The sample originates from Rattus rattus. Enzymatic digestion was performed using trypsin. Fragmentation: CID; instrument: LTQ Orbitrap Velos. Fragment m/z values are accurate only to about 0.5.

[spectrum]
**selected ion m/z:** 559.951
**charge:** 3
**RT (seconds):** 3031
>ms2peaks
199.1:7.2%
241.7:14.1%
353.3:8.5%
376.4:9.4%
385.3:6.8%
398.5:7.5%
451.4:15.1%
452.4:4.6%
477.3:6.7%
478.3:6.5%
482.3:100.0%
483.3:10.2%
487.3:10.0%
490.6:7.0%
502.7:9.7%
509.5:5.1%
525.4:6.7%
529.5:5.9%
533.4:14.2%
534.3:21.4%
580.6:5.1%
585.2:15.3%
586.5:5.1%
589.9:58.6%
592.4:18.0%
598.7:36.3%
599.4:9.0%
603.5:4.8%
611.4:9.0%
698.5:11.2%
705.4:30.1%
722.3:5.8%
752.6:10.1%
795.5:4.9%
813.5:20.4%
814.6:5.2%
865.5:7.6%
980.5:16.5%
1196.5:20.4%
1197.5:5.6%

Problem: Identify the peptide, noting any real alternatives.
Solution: [iTRAQ8plex]-ATDIC[Carbamidomethyl]DSEPPLR (99%)

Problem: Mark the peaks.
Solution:
241.7  y4 2+
353.3  b4 2+
376.4  b1
385.3  y3
477.3  b2
482.3  y4
483.3  y4 isotope
487.3  y8 2+
490.6  b6 2+
525.4  b7-H2O 2+
534.3  b7 2+
589.9  b8-H2O 2+
592.4  b3
598.7  b8 2+
611.4  y5
698.5  y6
705.4  b4
752.6  b11 2+
795.5  y7-H2O
813.5  y7
814.6  y7 isotope
865.5  b5
980.5  b6
1196.5  b8
1197.5  b8 isotope

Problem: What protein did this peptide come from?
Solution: Poly [ADP-ribose] polymerase (Parp4, A0A096MK99, Rattus norvegicus), residues 1469 to 1480 (other genes whose proteins hold it: 1).

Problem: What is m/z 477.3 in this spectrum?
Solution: The signal at m/z 477.3 is annotated b2: the first 2 residues (AT), charge 1+.